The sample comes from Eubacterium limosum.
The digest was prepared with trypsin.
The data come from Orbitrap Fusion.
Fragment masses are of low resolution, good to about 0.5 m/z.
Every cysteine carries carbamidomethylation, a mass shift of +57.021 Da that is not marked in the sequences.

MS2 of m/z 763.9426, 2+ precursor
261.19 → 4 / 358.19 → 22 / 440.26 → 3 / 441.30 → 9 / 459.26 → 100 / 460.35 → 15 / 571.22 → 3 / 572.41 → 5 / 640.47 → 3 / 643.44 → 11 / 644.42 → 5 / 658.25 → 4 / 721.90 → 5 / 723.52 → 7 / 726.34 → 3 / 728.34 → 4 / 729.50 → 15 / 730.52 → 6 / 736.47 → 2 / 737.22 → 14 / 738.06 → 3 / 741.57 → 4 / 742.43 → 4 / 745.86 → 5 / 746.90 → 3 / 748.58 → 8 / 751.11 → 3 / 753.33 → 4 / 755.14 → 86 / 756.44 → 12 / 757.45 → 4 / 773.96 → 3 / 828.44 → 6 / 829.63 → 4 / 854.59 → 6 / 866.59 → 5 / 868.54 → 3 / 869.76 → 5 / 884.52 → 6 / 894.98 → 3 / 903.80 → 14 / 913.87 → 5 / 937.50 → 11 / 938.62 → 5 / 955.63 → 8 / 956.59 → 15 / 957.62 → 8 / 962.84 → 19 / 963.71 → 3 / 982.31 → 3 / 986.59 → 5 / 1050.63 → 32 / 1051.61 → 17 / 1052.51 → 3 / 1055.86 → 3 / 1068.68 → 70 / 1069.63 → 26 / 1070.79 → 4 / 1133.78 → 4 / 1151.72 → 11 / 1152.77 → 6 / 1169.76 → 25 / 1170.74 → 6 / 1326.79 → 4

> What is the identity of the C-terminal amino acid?
Lysine, i.e. K.

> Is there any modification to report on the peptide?
The answer is no.

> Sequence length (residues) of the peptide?
Its length is 15 residues.

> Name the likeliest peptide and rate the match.
SLGEALSILALTPNK - almost certain

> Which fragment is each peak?
ion	m/z
y4	459.26
precursor-H2O 2+	755.14
b11	1068.68
b11-H2O	1050.63
y10	1069.63
b12	1169.76
y3	358.19
b11-H2O 13C	1051.61
y9	956.59
y4 13C	460.35
y7	756.44
b12-H2O	1151.72
y6	643.44
b10-H2O	937.50
y4-H2O	441.30
b10	955.63
y9 13C	957.62
b12 13C	1170.74
b9	884.52
b12-H2O 13C	1152.77
y5	572.41
b9-H2O	866.59
y6 13C	644.42
y7 13C	757.45
b8-H2O	753.33
y2	261.19
y13	1326.79
b7	658.25
y10 13C	1070.79
b6	571.22
b7-H2O	640.47
b5-H2O	440.26

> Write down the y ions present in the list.
y2, y3, y4, y5, y6, y7, y9, y10 and y13.

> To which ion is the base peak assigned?
The peak at m/z 459.26 is assigned to y4, which represents the last 4 residues (TPNK), charge 1+.